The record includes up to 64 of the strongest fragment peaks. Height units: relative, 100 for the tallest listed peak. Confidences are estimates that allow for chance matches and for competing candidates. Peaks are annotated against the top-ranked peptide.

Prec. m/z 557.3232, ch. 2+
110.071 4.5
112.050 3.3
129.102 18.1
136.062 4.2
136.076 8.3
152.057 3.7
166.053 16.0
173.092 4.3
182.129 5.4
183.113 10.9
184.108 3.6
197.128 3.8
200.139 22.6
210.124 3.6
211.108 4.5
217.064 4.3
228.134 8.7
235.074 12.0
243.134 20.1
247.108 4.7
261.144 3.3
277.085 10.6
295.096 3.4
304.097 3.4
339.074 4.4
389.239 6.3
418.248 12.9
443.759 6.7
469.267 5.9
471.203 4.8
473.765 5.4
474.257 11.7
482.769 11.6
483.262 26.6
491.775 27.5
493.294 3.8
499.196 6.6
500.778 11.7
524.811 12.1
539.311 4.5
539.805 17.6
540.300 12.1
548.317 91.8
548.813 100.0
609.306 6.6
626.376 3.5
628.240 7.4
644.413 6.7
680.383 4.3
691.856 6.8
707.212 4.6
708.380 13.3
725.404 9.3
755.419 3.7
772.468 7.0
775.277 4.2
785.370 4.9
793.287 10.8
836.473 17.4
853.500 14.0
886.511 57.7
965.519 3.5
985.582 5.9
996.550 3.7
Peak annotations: 261.144 = y2, 389.239 = y3, 644.413 = y5, 772.468 = y6, 886.511 = y7, 443.759 = y7^2+, 985.582 = y8, 493.294 = y8^2+, 228.134 = b2, 725.404 = b6, 853.500 = b7, 491.775 = b8^2+, 243.134 = y2-H2O, 210.124 = b2-H2O, 211.108 = b2-NH3, 609.306 = b5-NH3, 708.380 = b6-NH3, 836.473 = b7-NH3, 418.248 = b7-H2O^2+, 965.519 = b8-NH3, 482.769 = b8-H2O^2+, 483.262 = b8-NH3^2+, 200.139 = a2, 548.317 = p-H2O^2+, 548.813 = p-NH3^2+
Suggested sequence: QVNQRVKEL
P(correct): 99%
Mods: none
Formula: C47H84N16O15
Precursor error: +1.5 ppm
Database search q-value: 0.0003
Protein: Peroxisomal acyl-coenzyme A oxidase 1 (ACOX1, Q15067)
Precursor neutral mass: 1112.632 Da

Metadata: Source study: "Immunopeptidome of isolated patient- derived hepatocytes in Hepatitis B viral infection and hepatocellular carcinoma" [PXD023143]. Species of origin: Homo sapiens. Conditions of this sample: extract: HLA-I bound peptides (immunoprecipitation). These peptides were analyzed without prior protease digestion. Peptides were fragmented with HCD and the spectra were recorded on Orbitrap Fusion Lumos.